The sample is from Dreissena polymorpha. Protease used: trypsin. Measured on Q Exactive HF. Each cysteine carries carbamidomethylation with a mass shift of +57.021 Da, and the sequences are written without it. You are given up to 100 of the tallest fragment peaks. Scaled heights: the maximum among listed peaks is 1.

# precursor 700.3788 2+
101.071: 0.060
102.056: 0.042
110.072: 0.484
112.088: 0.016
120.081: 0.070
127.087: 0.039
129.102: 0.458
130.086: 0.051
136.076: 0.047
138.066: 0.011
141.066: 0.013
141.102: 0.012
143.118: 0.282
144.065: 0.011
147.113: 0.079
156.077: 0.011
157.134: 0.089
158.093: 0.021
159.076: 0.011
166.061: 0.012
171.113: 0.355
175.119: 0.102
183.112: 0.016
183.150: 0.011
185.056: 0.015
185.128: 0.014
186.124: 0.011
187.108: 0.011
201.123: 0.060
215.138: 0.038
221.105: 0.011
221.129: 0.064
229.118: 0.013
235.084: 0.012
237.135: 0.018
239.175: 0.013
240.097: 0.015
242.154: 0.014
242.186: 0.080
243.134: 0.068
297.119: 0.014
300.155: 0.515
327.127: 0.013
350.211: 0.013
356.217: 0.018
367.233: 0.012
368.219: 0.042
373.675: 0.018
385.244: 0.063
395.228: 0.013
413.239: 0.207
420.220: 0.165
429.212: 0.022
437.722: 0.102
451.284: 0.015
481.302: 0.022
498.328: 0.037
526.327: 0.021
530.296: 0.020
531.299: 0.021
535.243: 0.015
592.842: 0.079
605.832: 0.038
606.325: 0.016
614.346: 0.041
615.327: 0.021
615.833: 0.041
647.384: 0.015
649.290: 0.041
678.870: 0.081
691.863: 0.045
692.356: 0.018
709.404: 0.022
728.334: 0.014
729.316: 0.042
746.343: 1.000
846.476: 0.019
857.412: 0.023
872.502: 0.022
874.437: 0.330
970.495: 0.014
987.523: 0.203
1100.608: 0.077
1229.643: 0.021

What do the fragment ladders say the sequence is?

In neutral form, the 2+ precursor at m/z 700.3788 has a mass of 1398.743 Da.

y ladder, starting at 19.018 for water plus a proton, read from the C-terminus:
y1 175.119: +156.101 = R
y? 420.220: +245.101 = a gap that could be M + N
y? 535.243: +115.023 = D
y? 649.290: +114.047 = N
y? 746.343: +97.053 = P
y? 874.437: +128.094 = K
y? 987.523: +113.086 = L/I
y? 1100.608: +113.085 = L/I
y? 1229.643: +129.035 = E
Remaining mass between the last y ion and MH+: 170.11 = a gap that could be A + V, or G + L/I

Take a proton (1.007) as the start and read the b series from the N-terminus:
b2 171.113: +170.106 = a gap that could be A + V, or G + L/I
b3 300.155: +129.042 = E
b4 413.239: +113.084 = L/I
b5 526.327: +113.088 = L/I

These singly charged ions give only part of the sequence: [170.106]ELLKPND[245.101]R. L = Leu or Ile.

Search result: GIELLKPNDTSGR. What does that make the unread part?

GI weighs 170.106, for the gap of 170.106.
TSG weighs 245.101, for the gap of 245.101.
Peptide mass: 1398.747 Da (calculated).

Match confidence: 99%
Peak identities: {"Imm-E": 102.06, "Imm-R-NH3": 112.09, "a2+": 143.12, "y1-NH3+": 158.09, "b2+": 171.11, "y1+": 175.12, "internal-IE-CO": 215.14, "internal-LK": 242.19, "internal-IE": 243.13, "b3+": 300.16, "internal-PND": 327.13, "internal-IEL": 356.22, "b7-H2O++": 367.23, "y7++": 373.68, "a4+": 385.24, "b4-H2O+": 395.23, "b4+": 413.24, "y4+": 420.22, "y8-NH3++": 429.21, "y8++": 437.72, "a5+": 498.33, "b5+": 526.33, "y5+": 535.24, "y11-H2O++": 606.33, "y11++": 615.33, "y6+": 649.29, "precursor-NH3++": 691.86, "y7-H2O+": 728.33, "y7-NH3+": 729.32, "y7+": 746.34, "y8-NH3+": 857.41, "y8+": 874.44, "y9-NH3+": 970.50, "y9+": 987.52, "y10+": 1100.61, "y11+": 1229.64}